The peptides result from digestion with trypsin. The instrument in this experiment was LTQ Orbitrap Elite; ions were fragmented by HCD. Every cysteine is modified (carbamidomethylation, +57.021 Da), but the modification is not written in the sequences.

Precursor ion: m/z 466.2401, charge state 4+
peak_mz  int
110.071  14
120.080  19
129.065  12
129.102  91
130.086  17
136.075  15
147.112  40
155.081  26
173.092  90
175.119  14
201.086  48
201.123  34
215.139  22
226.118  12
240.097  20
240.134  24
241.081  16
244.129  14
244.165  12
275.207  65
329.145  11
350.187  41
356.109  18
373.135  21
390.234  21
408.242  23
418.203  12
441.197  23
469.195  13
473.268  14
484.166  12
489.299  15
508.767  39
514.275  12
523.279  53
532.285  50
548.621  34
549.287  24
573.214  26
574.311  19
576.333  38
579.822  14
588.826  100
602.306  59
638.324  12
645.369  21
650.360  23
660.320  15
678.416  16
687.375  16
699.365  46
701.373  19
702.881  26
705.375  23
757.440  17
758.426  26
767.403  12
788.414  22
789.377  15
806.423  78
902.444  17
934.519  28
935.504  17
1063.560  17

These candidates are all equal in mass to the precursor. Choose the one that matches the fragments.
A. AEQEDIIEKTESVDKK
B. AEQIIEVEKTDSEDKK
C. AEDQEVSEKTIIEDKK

Answer: A

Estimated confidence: high
Matched peaks: y(1) 147.112, y(2) 275.207, y(3) 390.234, y(4) 489.299, y(5) 576.333, y(6) 705.375, y(7) 806.423, y(8) 934.519, y(9) 1063.560, y(9)++ 532.285, y(10)++ 588.826, y(11)++ 645.369, y(12)++ 702.881, y(13)++ 767.403, b(2) 201.086, b(3) 329.145, b(5) 573.214, y(1)-H2O 129.102, y(1)-NH3 130.086, y(7)-H2O 788.414, y(9)-H2O++ 523.279, y(10)-H2O++ 579.822, a(2) 173.092, internal DK 244.129, internal QED 373.135